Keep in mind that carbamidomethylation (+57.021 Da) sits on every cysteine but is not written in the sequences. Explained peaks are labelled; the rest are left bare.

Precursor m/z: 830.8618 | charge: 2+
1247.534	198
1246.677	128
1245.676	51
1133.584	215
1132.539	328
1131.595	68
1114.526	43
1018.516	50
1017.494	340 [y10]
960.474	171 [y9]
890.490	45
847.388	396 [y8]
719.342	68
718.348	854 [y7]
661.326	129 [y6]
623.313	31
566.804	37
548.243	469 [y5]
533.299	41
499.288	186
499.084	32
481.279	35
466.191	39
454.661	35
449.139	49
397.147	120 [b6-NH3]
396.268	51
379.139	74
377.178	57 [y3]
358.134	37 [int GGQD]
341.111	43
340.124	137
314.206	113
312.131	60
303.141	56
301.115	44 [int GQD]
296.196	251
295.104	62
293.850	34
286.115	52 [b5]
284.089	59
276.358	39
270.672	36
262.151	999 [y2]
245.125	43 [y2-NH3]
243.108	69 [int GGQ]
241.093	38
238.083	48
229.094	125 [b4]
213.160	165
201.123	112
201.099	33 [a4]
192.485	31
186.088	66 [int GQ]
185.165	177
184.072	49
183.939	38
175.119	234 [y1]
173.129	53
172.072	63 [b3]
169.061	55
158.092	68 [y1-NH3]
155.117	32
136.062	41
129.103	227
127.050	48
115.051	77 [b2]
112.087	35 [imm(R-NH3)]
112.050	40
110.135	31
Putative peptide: GGGGGQDN[+0.9840]GLEGLGNDSR
How sure: 99%
Elemental formula: C63H101N23O30
Monoisotopic mass: 1659.7085 Da
Precursor error: +0.3 ppm
Species: Homo sapiens
Order not fixed by the main ion series: Q6-N8, G14-N15

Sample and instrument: The sample originates from Homo sapiens. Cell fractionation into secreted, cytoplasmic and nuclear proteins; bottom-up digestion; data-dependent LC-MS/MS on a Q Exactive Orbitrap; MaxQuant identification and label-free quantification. The proteins were cleaved with trypsin. Precursor fragmentation: HCD.